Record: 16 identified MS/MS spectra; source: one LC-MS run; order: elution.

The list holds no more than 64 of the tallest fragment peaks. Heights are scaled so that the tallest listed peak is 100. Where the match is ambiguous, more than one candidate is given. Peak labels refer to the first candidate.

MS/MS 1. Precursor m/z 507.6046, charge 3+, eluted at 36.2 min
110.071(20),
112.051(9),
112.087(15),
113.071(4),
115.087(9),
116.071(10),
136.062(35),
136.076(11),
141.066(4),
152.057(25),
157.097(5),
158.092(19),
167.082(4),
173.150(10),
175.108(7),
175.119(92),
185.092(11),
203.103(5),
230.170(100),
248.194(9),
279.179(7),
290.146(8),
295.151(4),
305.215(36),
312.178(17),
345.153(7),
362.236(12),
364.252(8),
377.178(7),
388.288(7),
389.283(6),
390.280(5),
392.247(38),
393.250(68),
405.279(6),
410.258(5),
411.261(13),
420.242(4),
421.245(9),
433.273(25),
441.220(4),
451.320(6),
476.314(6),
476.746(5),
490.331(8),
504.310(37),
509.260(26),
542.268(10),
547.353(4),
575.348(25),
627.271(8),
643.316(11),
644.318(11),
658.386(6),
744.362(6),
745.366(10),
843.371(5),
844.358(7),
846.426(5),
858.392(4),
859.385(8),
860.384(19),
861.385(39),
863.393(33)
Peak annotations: 110.07 = imm. H | 112.09 = imm. R-NH3 | 158.09 = y1-NH3+ | 175.12 = y1+ | 295.15 = y2-NH3+ | 305.22 = intact tag | 312.18 = y2+ | 362.24 = b1+ | 405.28 = a2+ | 433.27 = b2+ | 441.22 = y3+ | 476.31 = a3+ | 504.31 = b3+ | 542.27 = y4+ | 547.35 = a4+ | 575.35 = b4+ | 643.32 = y5+ | 658.39 = b5-H2O+ | 744.36 = y6+
Peptide: (+304.21)-GAAATTTTTEHR (very strong, 99%)

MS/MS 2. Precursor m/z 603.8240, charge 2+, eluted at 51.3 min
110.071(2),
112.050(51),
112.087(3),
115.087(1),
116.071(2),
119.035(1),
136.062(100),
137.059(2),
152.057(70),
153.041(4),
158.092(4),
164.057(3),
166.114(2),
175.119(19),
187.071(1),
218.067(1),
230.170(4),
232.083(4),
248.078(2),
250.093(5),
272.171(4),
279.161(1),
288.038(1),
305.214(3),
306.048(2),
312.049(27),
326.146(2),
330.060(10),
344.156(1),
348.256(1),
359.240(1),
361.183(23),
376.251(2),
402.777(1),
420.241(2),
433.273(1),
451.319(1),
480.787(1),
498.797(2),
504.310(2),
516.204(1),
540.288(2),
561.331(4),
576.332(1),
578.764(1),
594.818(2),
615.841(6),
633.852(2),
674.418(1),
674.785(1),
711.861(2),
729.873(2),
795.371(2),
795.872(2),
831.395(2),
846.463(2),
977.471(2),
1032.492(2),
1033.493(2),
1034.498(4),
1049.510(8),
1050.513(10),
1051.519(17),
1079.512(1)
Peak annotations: 112.09 = imm. R-NH3 | 158.09 = y1-NH3+ | 175.12 = y1+ | 305.21 = intact tag | 344.16 = y3-NH3+ | 348.26 = a1+ | 361.18 = y3+ | 376.25 = b1+ | 433.27 = b2+ | 504.31 = b3+ | 516.20 = y5-NH3+ | 561.33 = b4+ | 594.82 = p-H2O++ | 674.42 = b5+ | 831.40 = y9+ | 846.46 = b7+
Peptide: (+304.21)-AGAGLGDGER (strong, 90%)

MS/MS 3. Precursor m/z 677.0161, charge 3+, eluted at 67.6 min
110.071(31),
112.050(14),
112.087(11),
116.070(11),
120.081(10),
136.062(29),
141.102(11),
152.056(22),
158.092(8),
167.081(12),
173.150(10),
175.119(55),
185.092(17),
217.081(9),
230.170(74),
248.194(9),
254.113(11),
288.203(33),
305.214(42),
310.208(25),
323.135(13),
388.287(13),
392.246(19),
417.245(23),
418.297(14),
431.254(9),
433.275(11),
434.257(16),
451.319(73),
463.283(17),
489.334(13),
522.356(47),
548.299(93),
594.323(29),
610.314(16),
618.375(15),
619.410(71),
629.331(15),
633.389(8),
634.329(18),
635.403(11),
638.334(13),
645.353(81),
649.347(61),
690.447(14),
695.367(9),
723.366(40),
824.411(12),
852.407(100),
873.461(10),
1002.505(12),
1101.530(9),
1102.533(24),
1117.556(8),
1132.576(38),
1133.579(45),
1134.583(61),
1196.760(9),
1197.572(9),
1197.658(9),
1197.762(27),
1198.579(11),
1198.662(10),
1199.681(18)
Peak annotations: 305.21 = intact tag | 310.21 = y3++ | 392.25 = b1+ | 451.32 = y1+ | 463.28 = b2+ | 522.36 = y2+ | 594.32 = b3+ | 619.41 = y3+ | 690.45 = y4+ | 695.37 = a4+ | 723.37 = b4+ | 824.41 = a5+ | 852.41 = b5+
Peptide: (+304.21)-SAMEEPSSSEAPAK(+304.21) (very strong, 99%)

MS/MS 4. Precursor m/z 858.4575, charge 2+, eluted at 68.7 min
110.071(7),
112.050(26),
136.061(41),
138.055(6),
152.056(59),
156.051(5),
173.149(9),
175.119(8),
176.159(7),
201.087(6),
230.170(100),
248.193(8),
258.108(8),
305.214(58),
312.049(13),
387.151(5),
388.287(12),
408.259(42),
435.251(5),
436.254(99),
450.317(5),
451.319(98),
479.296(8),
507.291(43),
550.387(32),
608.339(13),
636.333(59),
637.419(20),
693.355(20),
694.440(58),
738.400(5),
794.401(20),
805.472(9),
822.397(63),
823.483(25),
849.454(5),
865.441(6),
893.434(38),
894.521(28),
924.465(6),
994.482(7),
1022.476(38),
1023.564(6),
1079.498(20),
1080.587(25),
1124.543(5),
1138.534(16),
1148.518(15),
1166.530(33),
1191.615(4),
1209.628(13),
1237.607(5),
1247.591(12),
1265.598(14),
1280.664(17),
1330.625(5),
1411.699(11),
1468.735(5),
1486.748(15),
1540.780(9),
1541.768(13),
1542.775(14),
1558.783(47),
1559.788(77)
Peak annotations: 201.09 = int. AE | 258.11 = int. AEG | 305.21 = intact tag | 387.15 = int. AEGE | 408.26 = a1+ | 436.25 = b1+ | 451.32 = y1+ | 479.30 = a2+ | 507.29 = b2+ | 550.39 = y2+ | 608.34 = a3+ | 636.33 = b3+ | 637.42 = y3+ | 693.36 = b4+ | 694.44 = y4+ | 794.40 = a5+ | 805.47 = y5-H2O+ | 822.40 = b5+ | 823.48 = y5+ | 849.45 = p-H2O++ | 865.44 = a6+ | 893.43 = b6+ | 894.52 = y6+ | 994.48 = a7+ | 1022.48 = b7+ | 1023.56 = y7+ | 1079.50 = b8+ | 1080.59 = y8+ | 1138.53 = a9+ | 1148.52 = b9-H2O+ | 1166.53 = b9+ | 1191.62 = y9-H2O+ | 1209.63 = y9+ | 1237.61 = a10+ | 1247.59 = b10-H2O+ | 1265.60 = b10+ | 1280.66 = y10+
Peptide: (+304.21)-MAEGEAEGSVK(+304.21) (very strong, 99%)

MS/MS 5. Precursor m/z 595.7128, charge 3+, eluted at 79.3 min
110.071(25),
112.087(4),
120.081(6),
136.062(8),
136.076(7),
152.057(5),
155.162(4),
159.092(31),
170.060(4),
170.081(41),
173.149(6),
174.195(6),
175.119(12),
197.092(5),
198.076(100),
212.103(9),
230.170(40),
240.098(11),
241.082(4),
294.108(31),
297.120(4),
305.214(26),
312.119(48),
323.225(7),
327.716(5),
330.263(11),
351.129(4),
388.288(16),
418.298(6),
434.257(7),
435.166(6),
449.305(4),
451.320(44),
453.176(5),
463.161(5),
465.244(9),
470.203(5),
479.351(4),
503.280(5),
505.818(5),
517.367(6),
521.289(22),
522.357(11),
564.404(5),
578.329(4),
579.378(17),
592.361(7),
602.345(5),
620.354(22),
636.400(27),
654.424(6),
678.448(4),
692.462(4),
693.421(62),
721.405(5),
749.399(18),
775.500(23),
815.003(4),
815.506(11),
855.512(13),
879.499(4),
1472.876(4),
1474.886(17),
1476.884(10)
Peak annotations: 305.21 = intact tag | 451.32 = y1+ | 465.24 = b1+ | 505.82 = b3++ | 564.40 = y2+ | 578.33 = b2+ | 678.45 = y3+ | 775.50 = y4+
Peptide: (+304.21)-C(+57.02)IK(+304.21)PNLK(+304.21) (strong, 90%)

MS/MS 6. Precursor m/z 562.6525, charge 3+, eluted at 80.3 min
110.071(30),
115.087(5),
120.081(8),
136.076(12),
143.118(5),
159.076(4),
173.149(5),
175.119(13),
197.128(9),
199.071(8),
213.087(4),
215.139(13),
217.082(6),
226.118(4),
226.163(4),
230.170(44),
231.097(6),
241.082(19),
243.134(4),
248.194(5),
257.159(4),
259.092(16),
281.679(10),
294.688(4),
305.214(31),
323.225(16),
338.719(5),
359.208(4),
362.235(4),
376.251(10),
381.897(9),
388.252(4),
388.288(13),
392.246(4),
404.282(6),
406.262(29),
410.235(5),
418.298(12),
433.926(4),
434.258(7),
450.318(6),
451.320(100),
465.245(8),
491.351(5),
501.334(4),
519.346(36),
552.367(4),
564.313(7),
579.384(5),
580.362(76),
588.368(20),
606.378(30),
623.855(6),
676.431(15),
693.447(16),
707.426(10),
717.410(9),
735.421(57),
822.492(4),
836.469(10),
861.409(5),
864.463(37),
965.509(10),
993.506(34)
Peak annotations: 199.07 = int. SE-H2O | 215.14 = int. EI-CO | 217.08 = int. SE | 226.16 = y1++ | 231.10 = int. EE-CO | 241.08 = int. EE-H2O | 243.13 = int. EI | 259.09 = int. EE | 281.68 = y2-H2O++ | 305.21 = intact tag | 406.26 = b1+ | 451.32 = y1+ | 491.35 = a2+ | 501.33 = b2-H2O+ | 519.35 = b2+ | 580.36 = y2+ | 588.37 = b3-H2O+ | 606.38 = b3+ | 693.45 = y3+ | 707.43 = a4+ | 717.41 = b4-H2O+ | 735.42 = b4+ | 822.49 = y4+ | 836.47 = a5+ | 864.46 = b5+ | 965.51 = a6+ | 993.51 = b6+
Peptide: (+304.21)-TLSEEEIEK(+304.21) (very strong, 99%)

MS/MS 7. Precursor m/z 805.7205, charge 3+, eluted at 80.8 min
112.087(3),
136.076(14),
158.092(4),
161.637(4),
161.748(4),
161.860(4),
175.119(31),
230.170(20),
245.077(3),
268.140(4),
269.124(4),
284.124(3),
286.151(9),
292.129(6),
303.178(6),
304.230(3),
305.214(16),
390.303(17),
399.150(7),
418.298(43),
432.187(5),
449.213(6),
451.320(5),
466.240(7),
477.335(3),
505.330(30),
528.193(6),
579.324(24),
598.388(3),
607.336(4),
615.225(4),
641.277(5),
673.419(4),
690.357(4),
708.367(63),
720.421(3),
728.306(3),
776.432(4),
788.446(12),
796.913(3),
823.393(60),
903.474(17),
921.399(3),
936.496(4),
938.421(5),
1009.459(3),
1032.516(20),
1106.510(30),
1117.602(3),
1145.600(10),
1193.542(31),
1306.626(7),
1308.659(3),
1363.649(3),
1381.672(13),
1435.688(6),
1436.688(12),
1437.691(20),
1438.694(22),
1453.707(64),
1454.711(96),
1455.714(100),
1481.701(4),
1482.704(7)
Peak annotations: 305.21 = intact tag | 451.32 = y1+ | 598.39 = y2+ | 607.34 = b3+ | 720.42 = b4+ | 936.50 = b6+
Peptide: (+304.21)-TNSLTDSTC(+57.02)DDSSEFK(+304.21) (strong, 90%)
Likely interfering peptide: (+304.21)-LSPADDELYQR/2 at m/z 805.92, with 175.12 = y1+ | 303.18 = y2+ | 466.24 = y3+ | 505.33 = b2+ | 579.32 = y4+ | 673.42 = b4+ | 708.37 = y5+ | 788.45 = b5+ | 823.39 = y6+ | 903.47 = b6+ | 938.42 = y7+ | 1009.46 = y8+ | 1032.52 = b7+ | 1106.51 = y9+ | 1145.60 = b8+ | 1193.54 = y10+ | 1308.66 = b9+

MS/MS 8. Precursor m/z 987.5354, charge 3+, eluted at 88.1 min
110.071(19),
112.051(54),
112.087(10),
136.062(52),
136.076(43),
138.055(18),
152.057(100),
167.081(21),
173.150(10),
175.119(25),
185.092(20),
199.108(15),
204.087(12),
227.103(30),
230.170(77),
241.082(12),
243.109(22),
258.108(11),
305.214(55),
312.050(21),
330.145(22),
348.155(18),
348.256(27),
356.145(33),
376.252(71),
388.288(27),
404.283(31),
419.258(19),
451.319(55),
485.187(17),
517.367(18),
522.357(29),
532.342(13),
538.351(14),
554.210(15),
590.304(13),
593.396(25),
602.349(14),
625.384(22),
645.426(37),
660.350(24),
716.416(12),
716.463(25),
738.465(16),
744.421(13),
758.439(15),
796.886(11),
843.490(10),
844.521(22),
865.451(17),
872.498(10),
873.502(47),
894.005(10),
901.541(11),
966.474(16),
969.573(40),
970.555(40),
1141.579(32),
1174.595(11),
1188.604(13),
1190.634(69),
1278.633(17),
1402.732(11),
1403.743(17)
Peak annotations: 305.21 = intact tag | 348.26 = a1+ | 376.25 = b1+ | 451.32 = y1+ | 538.35 = y2+ | 602.35 = b3+ | 625.38 = y3+ | 738.47 = y4+ | 744.42 = b5+ | 843.49 = b6+ | 894.01 = y11++ | 1174.60 = b9+
Peptide: (+304.21)-APEAAVSEDGK(+304.21)SDDELLSSK(+304.21) (strong, 90%)

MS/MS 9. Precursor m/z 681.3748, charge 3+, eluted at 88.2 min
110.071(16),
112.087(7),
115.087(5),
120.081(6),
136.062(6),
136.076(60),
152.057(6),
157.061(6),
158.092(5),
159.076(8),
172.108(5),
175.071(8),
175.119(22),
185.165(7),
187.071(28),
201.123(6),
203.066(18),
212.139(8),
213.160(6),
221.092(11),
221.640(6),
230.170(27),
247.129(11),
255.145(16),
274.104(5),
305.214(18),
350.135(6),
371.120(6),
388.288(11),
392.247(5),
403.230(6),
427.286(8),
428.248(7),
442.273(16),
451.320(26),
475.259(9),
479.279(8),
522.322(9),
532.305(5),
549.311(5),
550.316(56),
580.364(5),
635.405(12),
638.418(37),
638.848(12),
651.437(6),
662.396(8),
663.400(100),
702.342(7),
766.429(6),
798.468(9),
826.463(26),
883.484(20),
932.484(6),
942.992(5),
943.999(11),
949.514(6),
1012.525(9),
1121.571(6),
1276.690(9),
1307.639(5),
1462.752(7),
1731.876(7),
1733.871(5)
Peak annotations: 112.09 = imm. R-NH3 | 305.21 = intact tag | 451.32 = y1+ | 475.26 = b5++ | 580.36 = y2+ | 638.85 = b8++ | 766.43 = y4+ | 932.48 = b5-NH3+ | 949.51 = b5+ | 1276.69 = b8+ | 1462.75 = b10+
Peptide: (+304.21)-ERVMEIVDADEK(+304.21) (strong, 90%)

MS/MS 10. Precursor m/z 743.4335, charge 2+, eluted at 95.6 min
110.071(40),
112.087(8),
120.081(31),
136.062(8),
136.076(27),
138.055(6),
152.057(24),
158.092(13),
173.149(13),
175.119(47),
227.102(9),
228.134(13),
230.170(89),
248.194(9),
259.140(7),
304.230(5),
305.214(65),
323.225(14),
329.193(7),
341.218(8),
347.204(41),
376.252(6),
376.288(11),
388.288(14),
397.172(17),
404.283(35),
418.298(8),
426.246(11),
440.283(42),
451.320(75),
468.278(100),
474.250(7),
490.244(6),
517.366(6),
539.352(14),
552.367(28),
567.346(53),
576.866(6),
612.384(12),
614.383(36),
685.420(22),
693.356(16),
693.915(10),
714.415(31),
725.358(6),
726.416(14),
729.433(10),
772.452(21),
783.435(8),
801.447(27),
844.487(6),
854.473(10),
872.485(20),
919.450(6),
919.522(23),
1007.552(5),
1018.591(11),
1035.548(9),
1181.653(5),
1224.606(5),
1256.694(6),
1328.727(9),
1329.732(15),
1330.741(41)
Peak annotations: 120.08 = imm. F | 136.08 = imm. Y | 305.21 = intact tag | 440.28 = a1+ | 451.32 = y1+ | 468.28 = b1+ | 539.35 = a2+ | 567.35 = b2+ | 614.38 = y2+ | 685.42 = y3+ | 714.42 = b3+ | 772.45 = y4+ | 783.44 = b4-H2O+ | 801.45 = b4+ | 844.49 = a5+ | 854.47 = b5-H2O+ | 872.49 = b5+ | 919.52 = y5+ | 1007.55 = a6+ | 1018.59 = y6+ | 1035.55 = b6+
Peptide: (+304.21)-YVFSAYK(+304.21) (very strong, 99%)

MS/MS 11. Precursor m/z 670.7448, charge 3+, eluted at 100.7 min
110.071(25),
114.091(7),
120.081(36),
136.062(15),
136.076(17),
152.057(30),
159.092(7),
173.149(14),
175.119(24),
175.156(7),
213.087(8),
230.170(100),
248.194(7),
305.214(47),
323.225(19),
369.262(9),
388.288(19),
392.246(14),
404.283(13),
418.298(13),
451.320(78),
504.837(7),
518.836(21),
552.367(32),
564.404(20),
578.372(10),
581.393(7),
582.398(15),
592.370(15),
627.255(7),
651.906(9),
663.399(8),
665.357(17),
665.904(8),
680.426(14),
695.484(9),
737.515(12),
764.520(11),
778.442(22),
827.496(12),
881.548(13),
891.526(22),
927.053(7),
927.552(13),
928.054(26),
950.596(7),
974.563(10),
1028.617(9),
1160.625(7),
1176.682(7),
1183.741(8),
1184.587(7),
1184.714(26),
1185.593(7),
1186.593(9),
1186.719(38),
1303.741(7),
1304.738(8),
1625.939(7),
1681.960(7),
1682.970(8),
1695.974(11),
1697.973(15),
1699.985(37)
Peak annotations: 120.08 = imm. F | 305.21 = intact tag | 369.26 = b1++ | 451.32 = y1+ | 518.84 = b4++ | 552.37 = y2+ | 592.37 = b5++ | 663.40 = y3-NH3+ | 665.90 = b6++ | 680.43 = y3+ | 737.52 = b1+ | 827.50 = y4+ | 974.56 = y5+ | 1160.63 = y7+ | 1183.74 = b5+
Peptide: (+304.21)-K(+304.21)LGEFFQTK(+304.21) (very strong, 99%)

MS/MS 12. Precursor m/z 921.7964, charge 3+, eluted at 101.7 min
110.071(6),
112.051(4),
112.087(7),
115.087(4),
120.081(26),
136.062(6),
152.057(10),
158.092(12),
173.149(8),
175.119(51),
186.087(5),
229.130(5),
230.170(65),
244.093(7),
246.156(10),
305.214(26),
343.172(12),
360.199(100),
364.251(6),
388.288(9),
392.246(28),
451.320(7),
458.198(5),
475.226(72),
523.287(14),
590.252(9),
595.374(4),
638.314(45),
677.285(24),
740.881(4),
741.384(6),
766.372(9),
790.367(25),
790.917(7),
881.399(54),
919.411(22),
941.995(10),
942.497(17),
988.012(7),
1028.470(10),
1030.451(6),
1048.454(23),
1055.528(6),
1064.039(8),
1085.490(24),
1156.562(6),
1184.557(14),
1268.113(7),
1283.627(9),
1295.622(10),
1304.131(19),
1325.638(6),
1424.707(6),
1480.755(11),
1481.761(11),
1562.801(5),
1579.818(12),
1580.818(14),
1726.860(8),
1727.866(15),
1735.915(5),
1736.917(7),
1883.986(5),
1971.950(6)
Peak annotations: 112.09 = imm. R-NH3 | 120.08 = imm. F | 158.09 = y1-NH3+ | 175.12 = y1+ | 186.09 = int. NA | 229.13 = y2-NH3+ | 244.09 = int. DQ | 246.16 = y2+ | 305.21 = intact tag | 343.17 = y3-NH3+ | 360.20 = y3+ | 364.25 = a1+ | 392.25 = b1+ | 458.20 = y4-NH3+ | 475.23 = y4+ | 523.29 = b2+ | 590.25 = y5+ | 638.31 = b3+ | 677.29 = y6+ | 740.88 = y10++ | 741.38 = y10++ 13C | 766.37 = b4+ | 790.37 = y7+ | 881.40 = b5+ | 919.41 = y8+ | 942.00 = y14++ | 942.50 = y14++ 13C | 1028.47 = b6+ | 1030.45 = y9-H2O+ | 1048.45 = y9+ | 1085.49 = b7+ | 1156.56 = a8+ | 1184.56 = b8+ | 1283.63 = b9+ | 1480.76 = y10+ | 1481.76 = y10+ 13C | 1562.80 = y11-NH3+ | 1579.82 = y11+ | 1580.82 = y11+ 13C | 1735.92 = y13+ | 1736.92 = y13+ 13C
Peptide: (+304.21)-SMDQDFGVVK(+304.21)EEISDDNAR (very strong, 99%)

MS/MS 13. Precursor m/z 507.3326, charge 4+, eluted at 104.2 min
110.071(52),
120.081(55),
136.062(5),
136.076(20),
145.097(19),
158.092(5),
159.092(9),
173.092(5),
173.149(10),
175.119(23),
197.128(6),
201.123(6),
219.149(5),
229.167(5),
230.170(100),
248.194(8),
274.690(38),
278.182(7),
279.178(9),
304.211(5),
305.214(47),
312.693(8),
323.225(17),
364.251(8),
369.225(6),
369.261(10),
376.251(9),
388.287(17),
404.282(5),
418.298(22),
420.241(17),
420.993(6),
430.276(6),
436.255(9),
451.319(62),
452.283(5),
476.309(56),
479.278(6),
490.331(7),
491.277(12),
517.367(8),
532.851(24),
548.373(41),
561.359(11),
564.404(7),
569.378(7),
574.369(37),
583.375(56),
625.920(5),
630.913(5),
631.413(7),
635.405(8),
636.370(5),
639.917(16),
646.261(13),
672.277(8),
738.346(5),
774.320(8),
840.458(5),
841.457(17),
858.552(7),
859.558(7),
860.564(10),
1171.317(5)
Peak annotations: 274.69 = y2++ | 305.21 = intact tag | 369.26 = b1++ | 451.32 = y1+ | 476.31 = b3++ | 532.85 = b4++ | 548.37 = y2+ | 574.37 = b5-H2O++ | 583.38 = b5++ | 630.91 = b6-H2O++ | 631.41 = b6-H2O++ 13C | 635.41 = y3+ | 639.92 = b6++
Peptide: (+304.21)-K(+304.21)VDLTLLSPK(+304.21) (very strong, 99%)

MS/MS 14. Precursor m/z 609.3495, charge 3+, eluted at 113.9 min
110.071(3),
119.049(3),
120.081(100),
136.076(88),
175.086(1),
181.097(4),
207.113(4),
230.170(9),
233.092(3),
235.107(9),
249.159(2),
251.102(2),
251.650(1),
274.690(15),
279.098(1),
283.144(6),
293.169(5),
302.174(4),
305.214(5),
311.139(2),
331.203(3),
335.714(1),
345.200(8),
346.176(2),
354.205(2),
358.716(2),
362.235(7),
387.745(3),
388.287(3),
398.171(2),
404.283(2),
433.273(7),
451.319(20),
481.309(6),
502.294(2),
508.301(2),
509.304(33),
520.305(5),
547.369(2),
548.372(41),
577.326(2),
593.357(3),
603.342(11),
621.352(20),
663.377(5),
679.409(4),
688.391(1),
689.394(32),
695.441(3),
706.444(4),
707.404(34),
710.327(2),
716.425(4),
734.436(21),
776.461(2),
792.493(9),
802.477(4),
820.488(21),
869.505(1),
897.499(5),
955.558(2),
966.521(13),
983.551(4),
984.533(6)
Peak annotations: 120.08 = imm. F | 136.08 = imm. Y | 207.11 = int. SF-CO | 233.09 = int. YS-H2O | 235.11 = int. SF | 251.10 = int. YS | 274.69 = y2++ | 305.21 = intact tag | 398.17 = int. YSF | 433.27 = b1+ | 451.32 = y1+ | 502.29 = b2-H2O+ | 520.31 = b2+ | 548.37 = y2+ | 593.36 = a3+ | 603.34 = y7++ | 621.35 = b3+ | 695.44 = y3+ | 706.44 = a4+ | 716.43 = b4-H2O+ | 734.44 = b4+ | 869.51 = a5+ | 897.50 = b5+ | 966.52 = b6-H2O+ | 984.53 = b6+
Peptide: (+304.21)-QSTLYSFFPK(+304.21) (very strong, 99%)

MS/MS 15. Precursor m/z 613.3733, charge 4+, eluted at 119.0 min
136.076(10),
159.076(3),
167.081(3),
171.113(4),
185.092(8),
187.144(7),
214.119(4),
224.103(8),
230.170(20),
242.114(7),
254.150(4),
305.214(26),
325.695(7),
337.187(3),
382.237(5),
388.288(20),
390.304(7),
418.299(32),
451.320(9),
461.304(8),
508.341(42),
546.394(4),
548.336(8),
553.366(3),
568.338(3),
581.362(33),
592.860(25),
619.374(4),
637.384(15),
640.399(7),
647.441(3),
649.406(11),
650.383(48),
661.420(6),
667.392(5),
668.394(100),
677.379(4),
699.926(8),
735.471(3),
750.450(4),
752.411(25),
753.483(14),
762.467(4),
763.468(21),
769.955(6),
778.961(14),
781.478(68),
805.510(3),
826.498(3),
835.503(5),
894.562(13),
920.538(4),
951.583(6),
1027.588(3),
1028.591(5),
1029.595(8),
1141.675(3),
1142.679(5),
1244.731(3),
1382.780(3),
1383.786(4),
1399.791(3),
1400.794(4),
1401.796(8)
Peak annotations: 136.08 = imm. Y | 159.08 = int. GT | 171.11 = int. LG | 305.21 = intact tag | 390.30 = a1+ | 418.30 = b1+ | 451.32 = y1+ | 508.34 = y2+ | 546.39 = int. LK(+304.21) | 548.34 = int. K(+304.21)D | 553.37 = a2+ | 581.36 = b2+ | 592.86 = y5++ | 619.37 = y3-H2O+ | 637.38 = y3+ | 640.40 = a3+ | 647.44 = int. TLK(+304.21) | 649.41 = y6++ | 650.38 = b3-H2O+ | 661.42 = int. LK(+304.21)D | 668.39 = b3+ | 677.38 = int. K(+304.21)DE | 699.93 = y7++ | 750.45 = y8++ | 752.41 = y4+ | 753.48 = a4+ | 762.47 = int. TLK(+304.21)D | 763.47 = b4-H2O+ | 769.96 = y9-H2O++ | 778.96 = y9++ | 781.48 = b4+ | 826.50 = y10-H2O++ | 835.50 = y10++ | 894.56 = b5+ | 951.58 = b6+
Peptide: (+304.21)-LYSILGTTLK(+304.21)DEGK(+304.21) (very strong, 99%)

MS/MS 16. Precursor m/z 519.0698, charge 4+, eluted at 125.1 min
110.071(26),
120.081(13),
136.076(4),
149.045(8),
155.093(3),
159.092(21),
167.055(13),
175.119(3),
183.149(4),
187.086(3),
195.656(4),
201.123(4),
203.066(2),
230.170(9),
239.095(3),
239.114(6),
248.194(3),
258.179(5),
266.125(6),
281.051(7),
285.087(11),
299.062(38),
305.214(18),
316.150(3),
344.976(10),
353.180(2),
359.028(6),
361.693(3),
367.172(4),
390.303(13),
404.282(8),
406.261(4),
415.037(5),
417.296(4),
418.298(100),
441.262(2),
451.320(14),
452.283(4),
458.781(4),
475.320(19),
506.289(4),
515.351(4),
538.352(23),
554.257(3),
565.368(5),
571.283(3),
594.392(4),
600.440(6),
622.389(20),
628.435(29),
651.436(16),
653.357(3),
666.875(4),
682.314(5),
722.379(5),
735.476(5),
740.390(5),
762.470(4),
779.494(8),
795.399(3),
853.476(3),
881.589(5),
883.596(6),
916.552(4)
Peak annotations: 110.07 = imm. H | 201.12 = int. LS | 203.07 = int. SD | 239.11 = int. TH | 266.13 = int. HQ | 305.21 = intact tag | 316.15 = int. LSD | 367.17 = int. THQ | 390.30 = a1+ | 418.30 = b1+ | 451.32 = y1+ | 458.78 = y5++ | 515.35 = b2+ | 538.35 = y2+ | 600.44 = a3+ | 628.44 = b3+ | 651.44 = y3+ | 666.88 = y9++ | 762.47 = y4-NH3+ | 779.49 = y4+ | 916.55 = y5+
Peptide: (+304.21)-IPLLSDLTHQISK(+304.21) (very strong, 99%)

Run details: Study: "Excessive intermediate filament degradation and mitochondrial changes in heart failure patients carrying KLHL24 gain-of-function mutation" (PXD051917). Derived from Homo sapiens. Cardiomyocytes were lysed in SDS, reduced, alkylated, digested with trypsin, labelled with TMTpro, pooled and split into 20 high-pH fractions. FFPE heart tissue was digested label-free. Both were run on nanoLC C18 with Orbitrap Exploris 480 DDA. The digest was prepared with trypsin. Setup: Orbitrap Exploris 480, HCD.